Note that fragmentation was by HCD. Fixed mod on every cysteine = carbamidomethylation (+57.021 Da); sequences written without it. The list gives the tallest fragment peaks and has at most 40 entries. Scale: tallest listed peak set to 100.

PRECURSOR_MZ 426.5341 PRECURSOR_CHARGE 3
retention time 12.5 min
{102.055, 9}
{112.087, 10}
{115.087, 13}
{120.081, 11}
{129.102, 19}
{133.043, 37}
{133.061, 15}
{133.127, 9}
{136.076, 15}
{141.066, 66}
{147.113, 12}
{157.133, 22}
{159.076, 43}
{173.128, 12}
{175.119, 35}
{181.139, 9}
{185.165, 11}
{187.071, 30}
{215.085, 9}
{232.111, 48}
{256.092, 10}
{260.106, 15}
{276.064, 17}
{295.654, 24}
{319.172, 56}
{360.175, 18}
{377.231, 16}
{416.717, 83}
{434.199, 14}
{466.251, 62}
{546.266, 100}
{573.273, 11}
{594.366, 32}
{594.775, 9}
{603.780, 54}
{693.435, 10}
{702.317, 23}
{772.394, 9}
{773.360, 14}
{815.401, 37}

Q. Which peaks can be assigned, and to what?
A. 102.06 [imm E], 112.09 [imm R-NH3], 133.04 [imm C(cam)], 159.08 [a(2)], 175.12 [y(1)], 187.07 [b(2)], 232.11 [internal-CV-CO], 260.11 [internal-CV], 276.06 [internal-DC], 295.65 [y(5) 2+], 319.17 [y(3)], 360.18 [y(6) 2+], 416.72 [y(7) 2+], 434.20 [y(4)], 466.25 [y(8) 2+], 546.27 [y(9) 2+], 573.27 [y(5)-NH3], 594.78 [y(10)-H2O 2+], 603.78 [y(10) 2+], 702.32 [y(6)-NH3], 815.40 [y(7)-NH3]

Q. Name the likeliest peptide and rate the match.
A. ADCVLERDGSR (confident)

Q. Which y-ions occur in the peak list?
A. y1, y3, y4, y5, y6, y7, y8, y9 and y10.

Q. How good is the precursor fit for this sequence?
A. By calculation the m/z is 426.5349, which means an error of -2.0 ppm.

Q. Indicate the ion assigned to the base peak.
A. m/z 546.266 is y(9) 2+: the last 9 residues (CVLERDGSR), charge 2+.

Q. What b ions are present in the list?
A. b2.